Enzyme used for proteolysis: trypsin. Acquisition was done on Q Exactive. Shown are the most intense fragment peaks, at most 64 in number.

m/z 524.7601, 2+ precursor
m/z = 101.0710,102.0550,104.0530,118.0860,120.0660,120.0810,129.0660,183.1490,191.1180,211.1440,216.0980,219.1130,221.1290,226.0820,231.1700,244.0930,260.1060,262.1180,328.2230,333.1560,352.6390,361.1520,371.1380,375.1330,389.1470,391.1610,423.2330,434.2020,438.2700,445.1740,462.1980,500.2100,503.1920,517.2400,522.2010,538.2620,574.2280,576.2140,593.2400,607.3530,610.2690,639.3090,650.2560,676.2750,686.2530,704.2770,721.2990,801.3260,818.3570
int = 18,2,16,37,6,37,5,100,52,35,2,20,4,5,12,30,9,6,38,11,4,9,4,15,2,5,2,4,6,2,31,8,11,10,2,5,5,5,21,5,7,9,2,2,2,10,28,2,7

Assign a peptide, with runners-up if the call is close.
AFNEMQPIV - very strong

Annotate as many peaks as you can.
* 118.0860 = y1
* 231.1700 = y2
* 328.2230 = y3
* 219.1130 = b2
* 333.1560 = b3
* 462.1980 = b4
* 593.2400 = b5
* 721.2990 = b6
* 818.3570 = b7
* 438.2700 = y4-18
* 445.1740 = b4-17
* 576.2140 = b5-17
* 704.2770 = b6-17
* 801.3260 = b7-17
* 191.1180 = a2
* 434.2020 = a4
* 183.1490 = internal-PI-28
* 211.1440 = internal-PI
* 216.0980 = internal-NE-28
* 226.0820 = internal-NE-18
* 244.0930 = internal-NE
* 260.1060 = internal-MQ
* 262.1180 = internal-FN
* 371.1380 = internal-EMQ-18
* 375.1330 = internal-NEM
* 389.1470 = internal-EMQ
* 391.1610 = internal-FNE
* 503.1920 = internal-NEMQ
* 522.2010 = internal-FNEM
* 101.0710 = immonium Q
* 102.0550 = immonium E
* 104.0530 = immonium M
* 120.0810 = immonium F

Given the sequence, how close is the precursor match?
The theoretical value, m/z 524.7602, yields a relative error of -0.3 ppm.

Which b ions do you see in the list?
b2, b3, b4, b5, b6 and b7.

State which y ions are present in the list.
y1, y2 and y3.

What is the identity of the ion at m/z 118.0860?
The ion observed at m/z 118.0860 is y1. It represents the last residue (V), charge 1+.